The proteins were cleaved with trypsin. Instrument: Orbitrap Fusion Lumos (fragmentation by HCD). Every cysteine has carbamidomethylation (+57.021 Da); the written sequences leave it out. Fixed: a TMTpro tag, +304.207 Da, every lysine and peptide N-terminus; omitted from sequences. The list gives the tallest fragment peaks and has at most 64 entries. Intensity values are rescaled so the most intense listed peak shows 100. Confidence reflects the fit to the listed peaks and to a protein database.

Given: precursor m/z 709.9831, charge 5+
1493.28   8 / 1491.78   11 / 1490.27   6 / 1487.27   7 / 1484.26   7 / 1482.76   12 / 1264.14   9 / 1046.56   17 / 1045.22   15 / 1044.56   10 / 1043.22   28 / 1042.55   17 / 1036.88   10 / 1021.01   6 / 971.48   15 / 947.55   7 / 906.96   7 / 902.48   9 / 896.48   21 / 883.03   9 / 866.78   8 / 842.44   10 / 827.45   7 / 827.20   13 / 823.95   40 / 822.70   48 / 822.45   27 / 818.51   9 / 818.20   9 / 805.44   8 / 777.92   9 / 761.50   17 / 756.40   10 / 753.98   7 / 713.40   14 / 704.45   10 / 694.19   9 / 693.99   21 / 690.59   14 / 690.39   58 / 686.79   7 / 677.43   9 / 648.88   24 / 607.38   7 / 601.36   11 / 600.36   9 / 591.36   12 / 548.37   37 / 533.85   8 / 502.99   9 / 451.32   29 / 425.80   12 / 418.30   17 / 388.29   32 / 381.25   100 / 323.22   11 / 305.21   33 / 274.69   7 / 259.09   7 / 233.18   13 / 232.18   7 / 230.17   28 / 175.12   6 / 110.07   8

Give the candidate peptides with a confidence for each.
LKFS[+79.9663]DDEEEEEVVKDGRPK
Match confidence: very high, 99%

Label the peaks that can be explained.
m/z 259.09: int EE
m/z 274.69: y(2)²⁺
m/z 305.21: whole tag
m/z 381.25: y(4)²⁺
m/z 418.30: b(1)
m/z 425.80: b(2)²⁺
m/z 451.32: y(1)
m/z 502.99: y(8)³⁺
m/z 533.85: b(4)-H3PO4²⁺
m/z 548.37: y(2)
m/z 591.36: b(5)-H3PO4²⁺
m/z 648.88: b(6)-H3PO4²⁺
m/z 690.39: p-H3PO4⁵⁺
m/z 690.59: p-H3PO4⁵⁺ 13C
m/z 704.45: y(7)²⁺
m/z 713.40: b(7)-H3PO4²⁺
m/z 753.98: y(8)²⁺
m/z 756.40: y(14)³⁺
m/z 761.50: y(4)
m/z 777.92: b(8)-H3PO4²⁺
m/z 818.51: y(9)²⁺
m/z 842.44: b(9)-H3PO4²⁺
m/z 883.03: y(10)²⁺
m/z 906.96: b(10)-H3PO4²⁺
m/z 947.55: y(11)²⁺
m/z 971.48: b(11)-H3PO4²⁺
m/z 1021.01: b(12)-H3PO4²⁺